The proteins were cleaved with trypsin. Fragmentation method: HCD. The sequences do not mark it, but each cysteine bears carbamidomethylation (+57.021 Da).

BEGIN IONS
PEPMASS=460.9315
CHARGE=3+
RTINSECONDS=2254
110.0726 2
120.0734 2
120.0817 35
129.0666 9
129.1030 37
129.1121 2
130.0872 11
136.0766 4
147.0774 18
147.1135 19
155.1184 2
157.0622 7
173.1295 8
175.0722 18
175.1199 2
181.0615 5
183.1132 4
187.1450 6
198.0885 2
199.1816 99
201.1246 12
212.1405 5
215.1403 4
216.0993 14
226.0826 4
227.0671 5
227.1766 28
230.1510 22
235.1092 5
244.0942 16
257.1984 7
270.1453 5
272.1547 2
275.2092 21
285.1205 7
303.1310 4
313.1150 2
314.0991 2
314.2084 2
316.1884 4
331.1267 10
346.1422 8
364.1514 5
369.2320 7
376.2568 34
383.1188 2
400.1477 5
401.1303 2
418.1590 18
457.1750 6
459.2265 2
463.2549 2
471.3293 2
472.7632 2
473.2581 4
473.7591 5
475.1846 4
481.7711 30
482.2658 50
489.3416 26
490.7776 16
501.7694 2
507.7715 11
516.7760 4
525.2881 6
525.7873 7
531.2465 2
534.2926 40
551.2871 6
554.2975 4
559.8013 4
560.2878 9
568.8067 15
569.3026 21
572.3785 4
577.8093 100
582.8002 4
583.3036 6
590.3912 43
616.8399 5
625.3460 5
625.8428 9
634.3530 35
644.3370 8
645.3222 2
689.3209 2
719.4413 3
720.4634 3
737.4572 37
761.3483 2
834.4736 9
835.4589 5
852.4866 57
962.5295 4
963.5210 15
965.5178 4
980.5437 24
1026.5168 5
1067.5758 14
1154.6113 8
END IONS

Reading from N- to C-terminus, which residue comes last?
That is lysine (K).

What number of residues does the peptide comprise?
12 residues long.

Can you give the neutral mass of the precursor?
Neutral mass: 1379.773 Da; formula: (m/z − 1.00728) × 3.

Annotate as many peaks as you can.
147.1135 [y1 +K]; 275.2092 [y2 +K]; 376.2568 [y3 +T]; 489.3416 [y4 +L]; 590.3912 [y5 +T]; 737.4572 [y6 +F]; 369.2320 [y6++]; 852.4866 [y7 +N[Deamidated]]; 980.5437 [y8 +Q]; 490.7776 [y8++]; 1067.5758 [y9 +S]; 534.2926 [y9++]; 1154.6113 [y10 +S]; 577.8093 [y10++]; 634.3530 [y11++ +L]; 227.1766 [b2 +IL]; 314.2084 [b3 +S]; 129.1030 [y1-H2O]; 130.0872 [y1-NH3]; 257.1984 [y2-H2O]; 471.3293 [y4-H2O]; 572.3785 [y5-H2O]; 719.4413 [y6-H2O]; 834.4736 [y7-H2O]; 835.4589 [y7-NH3]; 962.5295 [y8-H2O]; 963.5210 [y8-NH3]; 481.7711 [y8-H2O++]; 482.2658 [y8-NH3++]; 525.2881 [y9-H2O++]; 568.8067 [y10-H2O++]; 625.3460 [y11-H2O++]; 625.8428 [y11-NH3++]; 199.1816 [a2]; 147.0774 [internal-SS-CO]; 157.0622 [internal-SS-H2O]; 173.1295 [internal-LS-CO]; 175.0722 [internal-SS]; 183.1132 [internal-LS-H2O]; 187.1450 [internal-TL-CO]; 198.0885 [internal-SQ-H2O]; 201.1246 [internal-LS]; 212.1405 [internal-TK-H2O]; 215.1403 [internal-TL]; 216.0993 [internal-SQ]; 230.1510 [internal-TK]; 244.0942 [internal-QN[Deamidated]]; 285.1205 [internal-SSQ-H2O]; 303.1310 [internal-SSQ]; 313.1150 [internal-SQN[Deamidated]-H2O]; 316.1884 [internal-TLT]; 331.1267 [internal-SQN[Deamidated]]; 346.1422 [internal-N[Deamidated]FT-H2O]; 364.1514 [internal-N[Deamidated]FT]; 418.1590 [internal-SSQN[Deamidated]]; 463.2549 [internal-FTLT]; 120.0817 [imm. F]; 525.7873 [y9-H2O++ isotope]

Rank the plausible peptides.
ILSSQN[Deamidated]FTLTKK
P(correct): 99%

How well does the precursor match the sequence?
The calculated value is m/z 460.9293, and the resulting error is +4.8 ppm.

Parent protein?
Cyclin-J-like protein (CCNJL, Q8IV13), residues 162 to 173.